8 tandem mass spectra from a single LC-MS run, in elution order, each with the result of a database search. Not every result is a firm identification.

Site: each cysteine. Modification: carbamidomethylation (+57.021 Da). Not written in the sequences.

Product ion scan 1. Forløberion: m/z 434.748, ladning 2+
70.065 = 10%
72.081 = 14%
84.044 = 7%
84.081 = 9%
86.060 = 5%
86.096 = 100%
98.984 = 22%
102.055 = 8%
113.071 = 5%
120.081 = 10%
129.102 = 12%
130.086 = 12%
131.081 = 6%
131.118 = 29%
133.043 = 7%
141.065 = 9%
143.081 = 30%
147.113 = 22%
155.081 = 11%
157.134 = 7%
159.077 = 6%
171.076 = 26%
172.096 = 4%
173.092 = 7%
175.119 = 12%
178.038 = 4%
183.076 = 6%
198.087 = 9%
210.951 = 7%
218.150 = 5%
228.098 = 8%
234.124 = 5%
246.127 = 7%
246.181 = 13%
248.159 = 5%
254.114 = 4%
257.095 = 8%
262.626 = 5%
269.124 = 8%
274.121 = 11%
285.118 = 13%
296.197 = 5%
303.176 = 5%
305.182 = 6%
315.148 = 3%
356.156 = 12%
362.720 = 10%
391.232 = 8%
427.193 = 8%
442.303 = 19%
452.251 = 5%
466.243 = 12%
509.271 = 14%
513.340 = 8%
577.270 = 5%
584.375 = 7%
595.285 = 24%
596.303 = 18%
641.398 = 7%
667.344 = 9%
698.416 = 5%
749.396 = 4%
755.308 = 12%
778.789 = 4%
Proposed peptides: unidentified

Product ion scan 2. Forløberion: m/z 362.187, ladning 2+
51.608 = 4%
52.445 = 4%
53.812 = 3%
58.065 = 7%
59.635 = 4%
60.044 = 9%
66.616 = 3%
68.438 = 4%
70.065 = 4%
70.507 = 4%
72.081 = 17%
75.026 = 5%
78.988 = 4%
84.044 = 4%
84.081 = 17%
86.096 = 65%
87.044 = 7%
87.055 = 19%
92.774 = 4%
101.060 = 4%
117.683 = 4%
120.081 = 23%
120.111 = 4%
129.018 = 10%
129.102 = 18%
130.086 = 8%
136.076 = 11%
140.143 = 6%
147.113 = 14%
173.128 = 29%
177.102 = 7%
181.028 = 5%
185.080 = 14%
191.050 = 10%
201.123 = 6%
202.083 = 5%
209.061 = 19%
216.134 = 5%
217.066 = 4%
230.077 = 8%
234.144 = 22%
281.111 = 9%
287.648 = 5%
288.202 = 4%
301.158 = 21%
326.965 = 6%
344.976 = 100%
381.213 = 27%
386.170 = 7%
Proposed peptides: not identified

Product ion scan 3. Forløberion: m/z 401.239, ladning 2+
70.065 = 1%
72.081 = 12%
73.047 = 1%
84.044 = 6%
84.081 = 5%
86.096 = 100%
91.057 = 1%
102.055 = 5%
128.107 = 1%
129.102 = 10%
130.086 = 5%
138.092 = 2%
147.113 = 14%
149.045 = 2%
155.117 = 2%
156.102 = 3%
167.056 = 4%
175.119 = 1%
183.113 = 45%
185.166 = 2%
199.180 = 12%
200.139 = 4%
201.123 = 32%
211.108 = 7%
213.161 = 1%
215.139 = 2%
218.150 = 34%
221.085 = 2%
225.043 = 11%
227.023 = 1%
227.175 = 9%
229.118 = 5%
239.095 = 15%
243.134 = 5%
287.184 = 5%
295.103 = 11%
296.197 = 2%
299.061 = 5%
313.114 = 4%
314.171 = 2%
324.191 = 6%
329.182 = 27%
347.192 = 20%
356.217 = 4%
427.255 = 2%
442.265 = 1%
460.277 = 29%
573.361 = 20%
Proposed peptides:
1. EVLLEAK | high
Formula: C36H64N8O12
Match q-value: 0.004
Ions assigned: 72.081 -> immonium V, 84.044 -> immonium E-H2O, 84.081 -> immonium K-NH3, 86.096 -> immonium L/I, 102.055 -> a1, 129.102 -> y1-H2O, 130.086 -> y1-NH3, 147.113 -> y1, 185.166 -> internal-VL-CO, 199.180 -> internal-LL-CO, 200.139 -> y2-H2O, 201.123 -> a2, 211.108 -> b2-H2O, 213.161 -> internal-VL, 215.139 -> internal-LE-CO, 218.150 -> y2, 227.175 -> internal-LL, 229.118 -> b2, 243.134 -> internal-LE, 287.184 -> y5(2+), 314.171 -> internal-LEA, 324.191 -> b3-H2O, 329.182 -> y3-H2O, 347.192 -> y3, 356.217 -> internal-LLE, 427.255 -> internal-LLEA, 442.265 -> y4-H2O, 460.277 -> y4, 573.361 -> y5

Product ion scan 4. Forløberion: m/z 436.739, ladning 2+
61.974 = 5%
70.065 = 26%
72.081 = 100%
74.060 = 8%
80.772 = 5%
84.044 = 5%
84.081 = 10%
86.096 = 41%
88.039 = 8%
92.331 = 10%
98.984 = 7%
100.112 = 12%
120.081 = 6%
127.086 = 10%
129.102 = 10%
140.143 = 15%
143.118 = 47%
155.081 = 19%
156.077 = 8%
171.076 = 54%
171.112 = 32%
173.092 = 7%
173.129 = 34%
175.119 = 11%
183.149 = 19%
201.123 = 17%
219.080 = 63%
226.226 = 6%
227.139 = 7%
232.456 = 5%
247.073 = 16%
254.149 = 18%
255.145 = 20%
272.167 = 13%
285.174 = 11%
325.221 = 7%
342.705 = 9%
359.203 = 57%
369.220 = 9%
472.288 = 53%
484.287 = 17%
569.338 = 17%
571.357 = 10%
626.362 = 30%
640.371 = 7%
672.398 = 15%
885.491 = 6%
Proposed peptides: unknown

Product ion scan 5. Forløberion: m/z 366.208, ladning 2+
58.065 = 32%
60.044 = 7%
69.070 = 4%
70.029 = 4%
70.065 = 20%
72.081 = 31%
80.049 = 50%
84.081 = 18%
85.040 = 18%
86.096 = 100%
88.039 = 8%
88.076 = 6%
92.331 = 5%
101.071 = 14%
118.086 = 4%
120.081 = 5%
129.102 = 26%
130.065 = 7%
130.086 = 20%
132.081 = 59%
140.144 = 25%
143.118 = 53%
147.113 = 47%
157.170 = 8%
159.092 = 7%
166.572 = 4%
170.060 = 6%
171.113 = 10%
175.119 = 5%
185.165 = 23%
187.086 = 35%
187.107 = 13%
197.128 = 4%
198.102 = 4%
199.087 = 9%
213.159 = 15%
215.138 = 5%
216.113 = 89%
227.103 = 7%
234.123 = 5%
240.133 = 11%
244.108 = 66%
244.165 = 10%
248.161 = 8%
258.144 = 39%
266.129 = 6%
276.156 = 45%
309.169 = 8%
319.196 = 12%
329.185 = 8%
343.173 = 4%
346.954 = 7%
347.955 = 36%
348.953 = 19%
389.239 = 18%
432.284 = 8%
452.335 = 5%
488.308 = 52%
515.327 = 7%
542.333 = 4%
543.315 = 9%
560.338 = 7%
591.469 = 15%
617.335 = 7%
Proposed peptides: no confident match

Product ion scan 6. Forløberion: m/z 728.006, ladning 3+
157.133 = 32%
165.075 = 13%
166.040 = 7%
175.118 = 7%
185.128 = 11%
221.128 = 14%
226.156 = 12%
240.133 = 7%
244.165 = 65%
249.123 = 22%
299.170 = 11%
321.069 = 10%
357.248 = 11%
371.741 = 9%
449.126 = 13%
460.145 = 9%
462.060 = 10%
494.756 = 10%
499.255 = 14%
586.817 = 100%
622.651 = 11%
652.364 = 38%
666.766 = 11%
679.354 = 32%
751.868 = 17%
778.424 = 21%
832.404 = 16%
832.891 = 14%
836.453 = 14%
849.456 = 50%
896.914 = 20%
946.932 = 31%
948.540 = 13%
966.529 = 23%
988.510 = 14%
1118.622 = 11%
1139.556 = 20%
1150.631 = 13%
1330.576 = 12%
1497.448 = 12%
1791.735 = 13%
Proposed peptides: no peptide assigned

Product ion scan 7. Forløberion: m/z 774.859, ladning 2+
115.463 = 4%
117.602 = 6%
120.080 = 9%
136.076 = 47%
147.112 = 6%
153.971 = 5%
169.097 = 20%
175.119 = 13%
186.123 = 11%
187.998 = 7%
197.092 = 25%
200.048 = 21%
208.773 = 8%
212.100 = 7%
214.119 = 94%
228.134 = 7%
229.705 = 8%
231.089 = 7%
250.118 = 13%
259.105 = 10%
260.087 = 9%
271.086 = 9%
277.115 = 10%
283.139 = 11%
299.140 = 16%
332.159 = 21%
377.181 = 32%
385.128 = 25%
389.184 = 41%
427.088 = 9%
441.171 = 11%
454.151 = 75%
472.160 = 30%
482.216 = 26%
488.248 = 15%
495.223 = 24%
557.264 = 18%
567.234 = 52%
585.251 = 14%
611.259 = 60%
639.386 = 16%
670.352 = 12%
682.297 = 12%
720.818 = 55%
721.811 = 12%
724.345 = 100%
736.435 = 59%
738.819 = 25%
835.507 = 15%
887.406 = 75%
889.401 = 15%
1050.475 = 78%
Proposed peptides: unidentified

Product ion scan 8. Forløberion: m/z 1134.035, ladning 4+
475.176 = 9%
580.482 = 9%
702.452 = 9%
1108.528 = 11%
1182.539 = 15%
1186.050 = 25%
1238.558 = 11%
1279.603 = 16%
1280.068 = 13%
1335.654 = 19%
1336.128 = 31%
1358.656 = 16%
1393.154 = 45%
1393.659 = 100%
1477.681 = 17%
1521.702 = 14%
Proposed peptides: not identified

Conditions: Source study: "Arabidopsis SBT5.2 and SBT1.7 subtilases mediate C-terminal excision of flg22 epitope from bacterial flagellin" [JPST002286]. Apoplastic fluid or o-chlorophenol-extracted culture medium proteins (or gel pieces) reduced with TCEP, alkylated, Lys-C/trypsin digested, C18 desalted; flagellin digests extracted without trypsin. Nano-LC C18, Q Exactive DDA, HCD top10. The sample: organism: Arabidopsis thaliana; strain: Columbia; material: native 2D gel piece of submerged culture medium; genotype: wild type; medium: B5 liquid medium with 1% sucrose; extract: in-gel Lys-C/trypsin digest. The enzyme used for digestion was trypsin. MS instrument: Q Exactive | fragmentation: HCD.